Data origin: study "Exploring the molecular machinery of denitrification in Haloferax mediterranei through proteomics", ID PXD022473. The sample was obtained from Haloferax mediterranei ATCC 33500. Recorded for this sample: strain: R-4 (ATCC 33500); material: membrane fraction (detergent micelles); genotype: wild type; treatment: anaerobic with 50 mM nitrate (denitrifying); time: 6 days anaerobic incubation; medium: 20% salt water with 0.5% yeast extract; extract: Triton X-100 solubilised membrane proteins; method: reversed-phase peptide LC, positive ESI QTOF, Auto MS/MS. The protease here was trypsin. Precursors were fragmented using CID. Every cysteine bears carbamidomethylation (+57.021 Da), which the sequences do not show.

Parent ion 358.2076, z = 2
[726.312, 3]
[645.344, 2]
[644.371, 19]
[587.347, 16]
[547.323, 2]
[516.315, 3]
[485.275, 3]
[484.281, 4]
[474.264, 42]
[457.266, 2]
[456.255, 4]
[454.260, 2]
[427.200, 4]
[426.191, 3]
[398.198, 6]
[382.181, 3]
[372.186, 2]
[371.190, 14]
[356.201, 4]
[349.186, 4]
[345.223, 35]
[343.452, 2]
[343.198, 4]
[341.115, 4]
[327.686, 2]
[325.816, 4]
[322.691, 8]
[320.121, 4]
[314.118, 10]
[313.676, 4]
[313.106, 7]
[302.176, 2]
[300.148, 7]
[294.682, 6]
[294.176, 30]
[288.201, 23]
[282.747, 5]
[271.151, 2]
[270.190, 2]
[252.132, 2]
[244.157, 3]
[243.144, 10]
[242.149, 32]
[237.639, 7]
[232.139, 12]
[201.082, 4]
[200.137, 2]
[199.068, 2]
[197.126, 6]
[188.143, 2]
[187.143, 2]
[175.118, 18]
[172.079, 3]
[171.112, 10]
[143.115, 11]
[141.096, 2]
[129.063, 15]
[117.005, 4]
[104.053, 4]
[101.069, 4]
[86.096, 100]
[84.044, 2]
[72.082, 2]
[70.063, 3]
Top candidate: AGLEIGR
ID confidence: near certain, 99%
PTMs: none
Chemical formula: C30H54N10O10
Mass error: -2.5 ppm
Bond coverage: 6 of 6
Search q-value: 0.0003
Protein: Small ribosomal subunit protein uS11 (rps11P, I3R8A7)
Location: 104-110
Organism: Haloferax mediterranei
Observed mass: 714.401 Da
Residues the ladder does not order: none
Peak annotations:
y1: 175.118
y2: 232.139
y3: 345.223
y4: 474.264
y4^2+: 237.639
y5: 587.347
y5^2+: 294.176
y6: 644.371
y6^2+: 322.691
b2: 129.063
b3: 242.149
b4: 371.190
b5: 484.281
y4-H2O: 456.255
a2: 101.069
a4: 343.198
internal GL: 171.112
immonium E-H2O: 84.044
immonium L/I: 86.096